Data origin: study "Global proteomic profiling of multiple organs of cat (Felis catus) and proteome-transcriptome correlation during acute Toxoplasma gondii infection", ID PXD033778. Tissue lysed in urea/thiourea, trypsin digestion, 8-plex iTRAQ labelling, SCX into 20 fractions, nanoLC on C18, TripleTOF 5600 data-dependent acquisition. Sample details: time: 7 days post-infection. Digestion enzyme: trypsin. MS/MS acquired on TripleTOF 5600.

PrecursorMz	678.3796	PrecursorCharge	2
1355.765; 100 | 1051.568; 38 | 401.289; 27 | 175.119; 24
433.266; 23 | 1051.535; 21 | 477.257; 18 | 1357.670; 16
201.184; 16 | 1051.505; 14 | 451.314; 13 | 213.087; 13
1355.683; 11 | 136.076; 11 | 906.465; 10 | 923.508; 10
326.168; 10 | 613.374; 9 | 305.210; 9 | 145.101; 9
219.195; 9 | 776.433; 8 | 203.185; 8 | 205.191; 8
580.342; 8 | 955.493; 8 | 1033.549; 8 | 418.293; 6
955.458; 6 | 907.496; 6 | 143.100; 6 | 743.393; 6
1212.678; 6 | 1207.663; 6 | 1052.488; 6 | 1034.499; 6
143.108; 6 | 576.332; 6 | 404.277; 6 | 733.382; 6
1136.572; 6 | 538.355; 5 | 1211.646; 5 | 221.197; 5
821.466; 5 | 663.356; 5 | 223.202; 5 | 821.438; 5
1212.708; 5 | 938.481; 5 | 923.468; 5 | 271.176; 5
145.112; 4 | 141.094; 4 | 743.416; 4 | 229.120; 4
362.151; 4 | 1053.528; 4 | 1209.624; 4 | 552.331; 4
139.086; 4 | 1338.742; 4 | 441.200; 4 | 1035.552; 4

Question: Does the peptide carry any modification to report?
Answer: Yes. To be listed: an iTRAQ 8-plex tag on the N-terminus.

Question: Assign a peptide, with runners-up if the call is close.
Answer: [iTRAQ8plex]-QFYPDLIR 0.98

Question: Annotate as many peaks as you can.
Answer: 175.119: y1, 401.289: y3, 613.374: y5, 776.433: y6, 923.508: y7, 433.266: b1, 580.342: b2, 743.393: b3, 955.493: b5, 271.176: y2-NH3, 906.465: y7-NH3, 1051.535: b6-NH3, 1355.765: parent, 136.076: immonium Y

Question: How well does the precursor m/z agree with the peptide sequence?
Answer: A theoretical m/z of 678.3849 puts the error at -7.8 ppm.

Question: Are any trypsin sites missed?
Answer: None.